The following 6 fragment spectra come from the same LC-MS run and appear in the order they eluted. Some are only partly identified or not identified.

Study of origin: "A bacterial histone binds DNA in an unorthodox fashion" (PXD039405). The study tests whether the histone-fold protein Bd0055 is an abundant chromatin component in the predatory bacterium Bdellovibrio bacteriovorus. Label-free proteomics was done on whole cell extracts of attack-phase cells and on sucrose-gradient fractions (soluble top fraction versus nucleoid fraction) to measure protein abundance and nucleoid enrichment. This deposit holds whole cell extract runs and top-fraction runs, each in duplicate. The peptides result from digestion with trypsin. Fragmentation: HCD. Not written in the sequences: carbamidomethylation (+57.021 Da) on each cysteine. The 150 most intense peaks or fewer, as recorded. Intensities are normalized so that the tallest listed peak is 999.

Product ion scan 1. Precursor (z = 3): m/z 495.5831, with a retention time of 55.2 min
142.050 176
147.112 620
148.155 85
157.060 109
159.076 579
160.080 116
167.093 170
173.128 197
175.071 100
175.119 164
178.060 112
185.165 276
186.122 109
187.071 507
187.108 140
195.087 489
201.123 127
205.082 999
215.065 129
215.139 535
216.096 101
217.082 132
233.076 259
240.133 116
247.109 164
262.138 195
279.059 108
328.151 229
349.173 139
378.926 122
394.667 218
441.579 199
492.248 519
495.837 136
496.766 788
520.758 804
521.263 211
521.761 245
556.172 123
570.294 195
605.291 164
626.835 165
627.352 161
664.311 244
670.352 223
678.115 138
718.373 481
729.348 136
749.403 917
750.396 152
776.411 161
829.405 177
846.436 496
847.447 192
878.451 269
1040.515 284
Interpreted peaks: no assignments
Candidate sequences: unknown
Measured neutral mass: 1483.727 Da

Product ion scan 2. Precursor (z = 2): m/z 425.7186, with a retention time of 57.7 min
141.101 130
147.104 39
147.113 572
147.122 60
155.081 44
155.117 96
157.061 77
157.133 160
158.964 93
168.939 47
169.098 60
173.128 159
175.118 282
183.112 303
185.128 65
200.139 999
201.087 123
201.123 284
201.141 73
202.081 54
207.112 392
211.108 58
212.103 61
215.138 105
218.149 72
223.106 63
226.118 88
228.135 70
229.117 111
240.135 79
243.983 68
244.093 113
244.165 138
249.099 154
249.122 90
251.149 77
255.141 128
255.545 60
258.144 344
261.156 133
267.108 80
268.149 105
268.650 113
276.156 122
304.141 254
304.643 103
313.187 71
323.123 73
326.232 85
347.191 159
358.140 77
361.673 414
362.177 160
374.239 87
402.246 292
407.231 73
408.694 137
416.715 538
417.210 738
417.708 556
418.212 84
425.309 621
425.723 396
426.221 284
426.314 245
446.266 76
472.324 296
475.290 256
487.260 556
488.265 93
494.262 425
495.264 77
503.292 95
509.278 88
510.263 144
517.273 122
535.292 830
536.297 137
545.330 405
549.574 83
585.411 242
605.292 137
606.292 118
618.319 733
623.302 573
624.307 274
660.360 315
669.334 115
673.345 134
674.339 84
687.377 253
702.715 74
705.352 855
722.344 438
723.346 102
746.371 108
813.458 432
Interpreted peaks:
y1: 147.113
a2: 200.139
a2 iso1: 201.141
b2-NH3: 211.108
b2: 228.135
y2-H2O: 258.144
y2: 276.156
y3: 347.191
p-H2O++: 416.715
p-NH3++: 417.210
p-NH3++ iso1: 417.708
p-NH3++ iso2: 418.212
y4: 494.262
y4 iso1: 495.264
y5-H2O: 605.292
y5: 623.302
y5 iso1: 624.307
Candidate sequences:
  NIEFAEK (prob. 85%)
Elemental formula: C38H59N9O13
Calculated mass: 849.4232 Da
Precursor error: -0.7 ppm
From protein: Probable chemoreceptor glutamine deamidase CheD (cheD, A0A1Z3NBQ4)
Position in protein: 106-112
Measured neutral mass: 849.423 Da
Likely interfering peptide: FSTDNLR (2+, m/z 426.71): y1 175.118, y3 402.246, y4 517.273, y5 618.319, y6 705.352

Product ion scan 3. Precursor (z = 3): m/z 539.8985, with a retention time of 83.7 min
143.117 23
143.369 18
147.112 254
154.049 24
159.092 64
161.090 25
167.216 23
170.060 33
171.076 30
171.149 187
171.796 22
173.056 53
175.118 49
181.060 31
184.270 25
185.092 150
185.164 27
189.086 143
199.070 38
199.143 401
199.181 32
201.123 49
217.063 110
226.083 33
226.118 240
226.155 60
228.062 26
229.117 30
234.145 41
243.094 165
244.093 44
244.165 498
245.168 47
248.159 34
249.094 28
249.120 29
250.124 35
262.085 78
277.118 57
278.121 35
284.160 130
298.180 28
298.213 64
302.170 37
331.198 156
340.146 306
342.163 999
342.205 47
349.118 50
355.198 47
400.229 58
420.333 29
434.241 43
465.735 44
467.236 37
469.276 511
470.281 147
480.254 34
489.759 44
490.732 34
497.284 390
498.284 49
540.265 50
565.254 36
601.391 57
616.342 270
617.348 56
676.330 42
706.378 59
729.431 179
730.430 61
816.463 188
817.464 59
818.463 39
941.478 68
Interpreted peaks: no assignments
Candidate sequences: no confident match
Measured neutral mass: 1616.674 Da

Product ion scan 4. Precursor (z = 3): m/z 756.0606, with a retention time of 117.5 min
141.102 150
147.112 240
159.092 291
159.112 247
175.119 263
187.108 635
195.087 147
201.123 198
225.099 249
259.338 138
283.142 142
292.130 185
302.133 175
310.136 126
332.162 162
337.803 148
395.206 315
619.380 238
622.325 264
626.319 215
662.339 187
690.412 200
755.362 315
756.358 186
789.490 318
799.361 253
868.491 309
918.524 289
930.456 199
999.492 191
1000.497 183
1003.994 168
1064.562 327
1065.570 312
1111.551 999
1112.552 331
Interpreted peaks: no assignments
Candidate sequences: not identified
Measured neutral mass: 2265.160 Da

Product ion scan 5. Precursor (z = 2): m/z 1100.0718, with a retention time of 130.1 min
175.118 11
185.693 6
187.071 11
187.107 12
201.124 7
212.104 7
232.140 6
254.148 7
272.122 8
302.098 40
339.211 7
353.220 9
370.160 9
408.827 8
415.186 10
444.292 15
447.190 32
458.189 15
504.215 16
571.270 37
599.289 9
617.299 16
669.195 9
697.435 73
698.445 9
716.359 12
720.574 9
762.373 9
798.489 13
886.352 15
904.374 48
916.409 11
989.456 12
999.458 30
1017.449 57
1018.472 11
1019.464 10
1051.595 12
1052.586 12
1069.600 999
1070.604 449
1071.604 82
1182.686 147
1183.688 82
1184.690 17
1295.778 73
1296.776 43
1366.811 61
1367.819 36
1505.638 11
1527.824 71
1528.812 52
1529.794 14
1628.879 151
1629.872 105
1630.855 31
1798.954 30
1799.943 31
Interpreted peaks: no assignments
Candidate sequences: none found
Measured neutral mass: 2198.129 Da

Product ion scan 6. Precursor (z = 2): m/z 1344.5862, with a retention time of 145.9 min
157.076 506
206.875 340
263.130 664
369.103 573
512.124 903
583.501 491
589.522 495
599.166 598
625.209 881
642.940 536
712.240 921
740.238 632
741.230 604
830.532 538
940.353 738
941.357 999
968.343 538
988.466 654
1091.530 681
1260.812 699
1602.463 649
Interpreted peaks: no assignments
Candidate sequences: unassigned
Measured neutral mass: 2687.158 Da